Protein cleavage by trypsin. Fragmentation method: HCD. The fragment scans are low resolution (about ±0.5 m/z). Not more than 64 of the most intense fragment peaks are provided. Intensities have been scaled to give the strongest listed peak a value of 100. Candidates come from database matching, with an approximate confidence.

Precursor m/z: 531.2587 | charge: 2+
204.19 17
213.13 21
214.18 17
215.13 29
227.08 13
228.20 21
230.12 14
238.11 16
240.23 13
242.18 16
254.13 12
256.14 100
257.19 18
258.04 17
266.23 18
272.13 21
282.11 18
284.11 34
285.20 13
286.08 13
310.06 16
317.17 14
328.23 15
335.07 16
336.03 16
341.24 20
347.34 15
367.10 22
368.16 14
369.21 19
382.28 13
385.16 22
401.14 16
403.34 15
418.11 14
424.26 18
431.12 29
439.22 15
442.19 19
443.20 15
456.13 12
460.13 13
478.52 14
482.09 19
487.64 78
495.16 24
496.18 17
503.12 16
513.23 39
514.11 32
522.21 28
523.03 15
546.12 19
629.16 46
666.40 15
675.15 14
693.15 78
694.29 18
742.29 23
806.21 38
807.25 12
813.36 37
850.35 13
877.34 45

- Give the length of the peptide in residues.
  9 residues in total.

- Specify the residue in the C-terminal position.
  K (lysine).

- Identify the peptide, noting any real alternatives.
  1) SPALFDM[Oxidation]HK (99%)

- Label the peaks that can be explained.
  284.11 y2
431.12 y3
546.12 y4
693.15 y5
806.21 y6
877.34 y7
487.64 y8 2+
256.14 b3
369.21 b4
238.11 b3-H2O
228.20 a3
522.21 p-H2O 2+
694.29 y5 M+1
807.25 y6 M+1

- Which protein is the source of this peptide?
  Glutamate--tRNA ligase (gltX, P22250), residues 312 to 320.

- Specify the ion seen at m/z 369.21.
  At m/z 369.21 the ion is b4, which denotes the first 4 residues (SPAL), charge 1+.